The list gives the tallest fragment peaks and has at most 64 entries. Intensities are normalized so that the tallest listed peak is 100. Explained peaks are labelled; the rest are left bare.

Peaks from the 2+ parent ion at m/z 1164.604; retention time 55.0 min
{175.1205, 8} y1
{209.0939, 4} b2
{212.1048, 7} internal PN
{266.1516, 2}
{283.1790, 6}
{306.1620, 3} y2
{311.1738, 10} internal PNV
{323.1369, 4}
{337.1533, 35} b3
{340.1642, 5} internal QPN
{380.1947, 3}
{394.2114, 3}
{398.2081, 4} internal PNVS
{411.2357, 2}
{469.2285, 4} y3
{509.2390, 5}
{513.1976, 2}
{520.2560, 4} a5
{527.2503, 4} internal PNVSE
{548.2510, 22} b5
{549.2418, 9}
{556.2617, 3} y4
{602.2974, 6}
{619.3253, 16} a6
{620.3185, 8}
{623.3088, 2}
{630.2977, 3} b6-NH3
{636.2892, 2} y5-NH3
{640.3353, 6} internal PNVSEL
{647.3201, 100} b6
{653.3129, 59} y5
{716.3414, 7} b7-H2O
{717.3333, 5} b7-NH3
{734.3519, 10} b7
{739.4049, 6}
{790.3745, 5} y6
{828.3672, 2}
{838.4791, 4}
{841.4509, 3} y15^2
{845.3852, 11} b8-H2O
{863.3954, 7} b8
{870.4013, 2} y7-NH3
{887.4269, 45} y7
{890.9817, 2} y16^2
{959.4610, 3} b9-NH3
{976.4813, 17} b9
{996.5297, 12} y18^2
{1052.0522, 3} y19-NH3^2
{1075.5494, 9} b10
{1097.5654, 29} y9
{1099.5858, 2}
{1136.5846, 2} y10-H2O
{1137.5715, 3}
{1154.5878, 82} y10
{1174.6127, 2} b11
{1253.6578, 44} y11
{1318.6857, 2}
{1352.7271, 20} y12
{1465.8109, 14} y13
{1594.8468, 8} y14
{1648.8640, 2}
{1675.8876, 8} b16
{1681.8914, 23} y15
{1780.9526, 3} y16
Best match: (pyro)-QPQPNVSELVVGPLPHPSYMR (99%)
Chemical formula: C105H162N28O30S | Calculated monoisotopic mass: 2327.1732 Da | Matched intensity: 90% | Cleavages seen: 17 of 20 | Precursor neutral mass: 2327.193 Da

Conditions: organism=Homo sapiens. Spectra were acquired by HCD fragmentation.